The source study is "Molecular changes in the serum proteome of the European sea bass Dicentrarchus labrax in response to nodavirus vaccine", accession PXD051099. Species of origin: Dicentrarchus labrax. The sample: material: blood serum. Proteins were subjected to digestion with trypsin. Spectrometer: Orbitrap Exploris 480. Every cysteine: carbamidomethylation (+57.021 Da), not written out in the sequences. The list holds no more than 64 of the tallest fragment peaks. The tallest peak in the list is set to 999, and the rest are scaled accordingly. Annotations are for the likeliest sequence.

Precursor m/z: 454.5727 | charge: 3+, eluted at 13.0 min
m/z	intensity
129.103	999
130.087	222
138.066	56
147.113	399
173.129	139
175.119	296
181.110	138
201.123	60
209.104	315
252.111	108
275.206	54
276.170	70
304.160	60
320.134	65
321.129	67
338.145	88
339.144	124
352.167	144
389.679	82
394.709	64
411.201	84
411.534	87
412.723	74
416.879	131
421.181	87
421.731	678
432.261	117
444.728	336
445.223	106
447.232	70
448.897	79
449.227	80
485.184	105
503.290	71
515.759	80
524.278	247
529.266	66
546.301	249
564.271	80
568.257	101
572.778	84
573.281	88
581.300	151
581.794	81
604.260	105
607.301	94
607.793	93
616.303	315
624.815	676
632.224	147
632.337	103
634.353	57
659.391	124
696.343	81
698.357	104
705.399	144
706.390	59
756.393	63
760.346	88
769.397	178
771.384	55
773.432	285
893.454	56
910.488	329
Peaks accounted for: 175.119 [y1 +R], 304.160 [y2 +E], 432.261 [y3 +K], 546.301 [y4 +N], 659.391 [y5 +L], 773.432 [y6 +N], 910.488 [y7 +H], 524.278 [y8++ +H], 581.300 [y9++ +N], 624.815 [y10++ +S], 416.879 [y10+++], 201.123 [b2 +LS], 352.167 [b6++], 529.266 [y4-NH3], 756.393 [y6-NH3], 893.454 [y7-NH3], 447.232 [y7-NH3++], 515.759 [y8-NH3++], 572.778 [y9-NH3++], 616.303 [y10-NH3++], 173.129 [a2], 448.897 [parent-NH3+++], 321.129 [internal SNH-H2O], 339.144 [internal SNH], 449.227 [parent-NH3+++ iso1], 573.281 [y9-NH3++ iso1]
Suggested sequence: LSNHHNLNKER (0.99)
Chemical formula: C56H92N22O18
Explained intensity: 42%
Bonds covered: 10 of 10
From protein: Transcobalamin-like C-terminal domain-containing protein (tcn2, A0A8C4IJE5)
Species: Dicentrarchus labrax
Measured neutral mass: 1360.696 Da
Stretches of unproven order: none
Probably mixed in: HAEM[Oxidation]FKK, 2+, precursor 453.73. Ions: 147.113 [y1], 209.104 [b2], 275.206 [y2], 338.145 [b3], 485.184 [b4], 698.357 [y5], 760.346 [b6], 769.397 [y6]